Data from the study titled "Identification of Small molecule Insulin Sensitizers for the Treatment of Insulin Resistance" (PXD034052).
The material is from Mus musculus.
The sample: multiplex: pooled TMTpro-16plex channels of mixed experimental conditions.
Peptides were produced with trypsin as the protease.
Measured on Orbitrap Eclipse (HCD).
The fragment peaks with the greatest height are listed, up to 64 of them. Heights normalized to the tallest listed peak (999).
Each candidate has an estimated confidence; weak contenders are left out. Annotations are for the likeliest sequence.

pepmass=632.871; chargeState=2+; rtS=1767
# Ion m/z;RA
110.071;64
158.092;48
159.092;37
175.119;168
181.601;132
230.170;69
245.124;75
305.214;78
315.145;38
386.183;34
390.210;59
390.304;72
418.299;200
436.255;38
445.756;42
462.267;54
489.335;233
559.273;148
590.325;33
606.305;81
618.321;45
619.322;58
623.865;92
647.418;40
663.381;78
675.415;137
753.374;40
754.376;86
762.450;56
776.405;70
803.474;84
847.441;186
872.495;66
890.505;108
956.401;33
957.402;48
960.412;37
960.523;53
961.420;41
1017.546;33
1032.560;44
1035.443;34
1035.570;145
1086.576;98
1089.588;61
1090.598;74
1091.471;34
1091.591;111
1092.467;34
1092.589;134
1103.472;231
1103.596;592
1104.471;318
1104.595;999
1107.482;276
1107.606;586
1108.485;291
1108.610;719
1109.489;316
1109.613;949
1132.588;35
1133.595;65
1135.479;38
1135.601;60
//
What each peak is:
489.335 b2
418.299 b1
847.441 y7
175.119 y1
675.415 b3
890.505 b5
623.865 p-H2O(2+)
803.474 b4
305.214 cleaved tag
245.124 y2-NH3
390.304 a1
776.405 y6
872.495 b5-H2O
462.267 y4
158.092 y1-NH3
647.418 a3
159.092 imm. W
590.325 y5
Ranking:
#1 [TMTpro]-LAWQSLSR (confidence 0.99)
Calculated monoisotopic mass: 1263.7260 Da
Bonds covered: 6 of 7
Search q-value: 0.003
Protein: Plectin (Plec, Q9QXS1)
Protein positions: 1039-1046
Protein's organism: Mus musculus
Observed mass: 1263.727 Da
Residues whose order the peaks leave open: L6-S7